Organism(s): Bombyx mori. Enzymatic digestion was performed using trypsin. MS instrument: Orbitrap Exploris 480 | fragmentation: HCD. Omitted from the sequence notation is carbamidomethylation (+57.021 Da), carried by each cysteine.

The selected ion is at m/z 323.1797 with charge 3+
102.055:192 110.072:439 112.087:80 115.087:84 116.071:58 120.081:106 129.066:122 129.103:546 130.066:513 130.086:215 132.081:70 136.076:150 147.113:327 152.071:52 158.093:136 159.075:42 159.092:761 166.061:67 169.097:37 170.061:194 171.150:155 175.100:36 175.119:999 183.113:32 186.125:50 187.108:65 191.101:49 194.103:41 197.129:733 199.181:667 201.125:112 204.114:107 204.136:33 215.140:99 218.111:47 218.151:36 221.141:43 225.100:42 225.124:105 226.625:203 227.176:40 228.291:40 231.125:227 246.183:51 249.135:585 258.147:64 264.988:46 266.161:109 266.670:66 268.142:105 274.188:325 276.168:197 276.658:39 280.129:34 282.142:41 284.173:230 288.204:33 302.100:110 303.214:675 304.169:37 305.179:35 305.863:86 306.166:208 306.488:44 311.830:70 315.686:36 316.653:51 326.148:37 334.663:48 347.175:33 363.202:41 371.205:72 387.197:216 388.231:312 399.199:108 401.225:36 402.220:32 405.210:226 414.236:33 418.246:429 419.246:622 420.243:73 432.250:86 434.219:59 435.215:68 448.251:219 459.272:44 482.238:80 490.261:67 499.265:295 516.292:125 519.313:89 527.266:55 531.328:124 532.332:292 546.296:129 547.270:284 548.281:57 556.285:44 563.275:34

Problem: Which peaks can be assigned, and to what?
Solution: 175.119 -> y1 +R; 274.188 -> y2 +V; 388.231 -> y3 +N; 516.292 -> y4 +Q; 266.161 -> b2 +KH; 226.625 -> b3^2+ +W; 158.093 -> y1-17; 371.205 -> y3-17; 499.265 -> y4-17; 249.135 -> b2-17; 435.215 -> b3-17; 218.111 -> b3-17^2+; 563.275 -> b4-17; 282.142 -> b4-17^2+; 110.072 -> immonium H; 112.087 -> immonium R-17; 159.092 -> immonium W

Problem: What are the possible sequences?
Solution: KHWQNVR
Assignment confidence: very high, 99%
Could also be: none in contention

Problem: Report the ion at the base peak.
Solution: m/z 175.119 is y1: the last residue (R), charge 1+.

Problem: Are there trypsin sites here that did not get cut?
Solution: The missed-cleavage count is 1, with no cut after K1.

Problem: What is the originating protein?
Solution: Large ribosomal subunit protein uL1 (RpL10A, Q5UAS9), residues 196 to 202.

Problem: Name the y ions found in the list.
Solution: y1, y2, y3 and y4.